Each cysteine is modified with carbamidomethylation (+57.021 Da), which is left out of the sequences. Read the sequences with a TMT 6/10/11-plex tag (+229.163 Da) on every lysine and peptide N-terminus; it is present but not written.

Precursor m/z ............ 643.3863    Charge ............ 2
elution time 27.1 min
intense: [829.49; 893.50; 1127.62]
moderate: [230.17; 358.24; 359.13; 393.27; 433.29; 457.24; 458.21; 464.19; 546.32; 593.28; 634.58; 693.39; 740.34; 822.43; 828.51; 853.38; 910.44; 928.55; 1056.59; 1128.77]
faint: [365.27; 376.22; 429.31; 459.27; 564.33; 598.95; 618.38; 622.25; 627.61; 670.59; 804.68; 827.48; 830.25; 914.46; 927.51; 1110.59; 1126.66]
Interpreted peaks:
y1 +K 376.22
y2 +G 433.29
y3 +I 546.32
y4 +F 693.39
y5 +E 822.43
y6 +A 893.50
b1 +Y 393.27
b2 +A 464.19
b3 +E 593.28
b4 +F 740.34
b5 +I 853.38
b6 +G 910.44
y1-H2O 358.24
a1 365.27
parent-H2O²⁺ 634.58
Candidate: YAEFIGK 0.99
Modifications: only the fixed ones
Chemical formula: C56[13C]8H98N10[15N]2O15
Theoretical neutral mass: 1284.7484 Da
Explained intensity: 44%
Bond coverage: 6 of 6
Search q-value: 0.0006
Taxon: Escherichia coli
Measured neutral mass: 1284.758 Da
Order taken from the database: none

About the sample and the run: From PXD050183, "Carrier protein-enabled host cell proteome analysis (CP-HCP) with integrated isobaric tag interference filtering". Sample species: Escherichia coli. The study tests how a high-abundance recombinant protein (BSA) interferes with quantification of E. coli host cell proteins in TMT-multiplexed carrier-proteome experiments. It compares MS2 and MS3 (SPS with real-time search) acquisition methods and introduces an interference detection channel to flag co-isolation and co-fragmentation. Sample details: strain: DH5-alpha; material: cell lysate digest; medium: LB broth. The digestion used trypsin. MS/MS on Orbitrap Fusion, fragmentation by CID. The fragment scans are low resolution (about ±0.5 m/z).